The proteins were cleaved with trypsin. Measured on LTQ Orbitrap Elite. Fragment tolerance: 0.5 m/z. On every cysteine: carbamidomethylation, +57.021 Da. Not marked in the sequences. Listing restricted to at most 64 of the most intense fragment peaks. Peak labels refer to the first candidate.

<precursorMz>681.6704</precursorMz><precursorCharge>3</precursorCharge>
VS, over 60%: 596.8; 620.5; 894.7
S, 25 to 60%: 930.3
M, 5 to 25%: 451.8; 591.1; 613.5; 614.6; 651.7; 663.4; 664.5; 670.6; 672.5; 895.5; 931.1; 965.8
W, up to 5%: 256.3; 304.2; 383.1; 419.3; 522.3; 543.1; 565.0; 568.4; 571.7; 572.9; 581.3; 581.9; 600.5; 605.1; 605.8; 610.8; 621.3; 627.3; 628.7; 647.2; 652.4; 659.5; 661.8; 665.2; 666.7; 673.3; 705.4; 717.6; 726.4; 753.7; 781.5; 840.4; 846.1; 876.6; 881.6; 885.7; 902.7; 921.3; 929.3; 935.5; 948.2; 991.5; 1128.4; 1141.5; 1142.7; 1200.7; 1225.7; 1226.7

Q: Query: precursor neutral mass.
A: 2041.989 Da, i.e. (m/z − 1.00728) × 3.

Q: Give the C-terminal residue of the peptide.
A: Arginine (R).

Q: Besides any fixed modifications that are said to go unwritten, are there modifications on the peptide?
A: Modifications to report: none.

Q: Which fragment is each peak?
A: 894.7 is y(17)^2+, 596.8 is y(17)^3+, 930.3 is y(18)^2+, 614.6 is y(18)-18^3+, 613.5 is y(12)^2+, 663.4 is b(7)-18, 451.8 is y(9)^2+, 670.6 is b(13)^2+, 846.1 is y(16)^2+, 781.5 is y(15)^2+, 1141.5 is b(11), 256.3 is b(3), 1225.7 is y(12), 1142.7 is b(11) isotope

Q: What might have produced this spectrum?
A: LAAPEQAHPPEPTDSANAAR - 99%

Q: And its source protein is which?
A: A kinase-anchoring proteins AKAP-5 and AKAP-12 calmodulin (CaM)-binding domain-containing protein (A0A8C0MW20), residues 338 to 357 (not unique: other genes encoding it, 4).

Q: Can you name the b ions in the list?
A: b3, b11 and b13.

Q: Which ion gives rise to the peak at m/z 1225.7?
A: Peak m/z 1225.7 -> y(12): the last 12 residues (PPEPTDSANAAR), charge 1+.